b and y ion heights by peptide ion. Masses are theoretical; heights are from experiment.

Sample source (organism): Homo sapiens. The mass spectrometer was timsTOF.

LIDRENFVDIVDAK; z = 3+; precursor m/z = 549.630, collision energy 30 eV
333.1768	709	y3
432.2453	341	y4
545.3293	606	y5
660.3563	555	y6
710.8570	504	y12++
741.3890	546	b6
759.4247	230	y7
767.3990	401	y13++
888.4574	999	b7
906.4931	282	y8
1102.5527	658	b9

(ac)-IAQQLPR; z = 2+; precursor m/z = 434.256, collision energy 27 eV
272.1717	402	y2
355.1976	421	b3
385.2558	999	y3
483.2562	232	b4
513.3143	885	y4
596.3402	241	b5
641.3729	256	y5

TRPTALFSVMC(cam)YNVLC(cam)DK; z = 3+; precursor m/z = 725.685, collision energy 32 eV
456.2182	516	y7++
487.2769	999	b9++
527.2936	604	b5
535.2545	798	y4
536.2335	765	y8++
552.7972	935	b10++
601.7538	660	y9++
632.8125	298	b11++
634.3229	290	y5
640.3777	572	b6
748.3658	435	y6
787.4461	612	b7
820.8998	435	b14++
874.4781	508	b8
911.4291	362	y7
973.5466	451	b9
1071.4598	733	y8
1104.5870	572	b10
1202.5002	306	y9
1264.6177	250	b11
1301.5687	346	y10

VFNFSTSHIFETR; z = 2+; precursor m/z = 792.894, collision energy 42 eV
247.1441	379	b2
276.1666	363	y2
361.1870	561	b3
405.2092	53	y3
508.2554	289	b4
552.2776	999	y4
595.2875	401	b5
665.3617	742	y5
696.3351	780	b6
783.3672	385	b7
802.4206	160	y6
889.4526	518	y7
920.4261	235	b8
990.5003	48	y8
1033.5101	112	b9
1077.5323	411	y9
1180.5786	256	b10
1338.6437	198	y11
1485.7122	262	y12

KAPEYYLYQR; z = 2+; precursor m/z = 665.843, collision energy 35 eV
466.2408	733	y3
589.2980	676	b5
742.3882	504	y5
752.3614	999	b6
865.4454	181	b7
905.4516	580	y6
1034.4941	676	y7
1131.5470	457	y8
1202.5841	86	y9

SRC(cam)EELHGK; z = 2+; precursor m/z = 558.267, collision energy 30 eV
341.1932	815	y3
454.2773	683	y4
533.2137	460	b4
662.2562	145	b5
775.3403	999	b6
912.3992	460	b7

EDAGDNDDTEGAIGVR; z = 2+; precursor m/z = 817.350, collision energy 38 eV
316.1139	225	b3
331.2088	189	y3
444.2929	855	y4
488.1623	603	b5
515.3300	333	y5
572.3515	855	y6
602.2053	999	b6
701.3940	558	y7
717.2322	738	b7
802.4418	936	y8
832.2592	513	b8
917.4687	540	y9
1032.4956	297	y10
1146.5386	558	y11
1261.5656	207	y12
1318.5869	486	y13
1389.6240	306	y14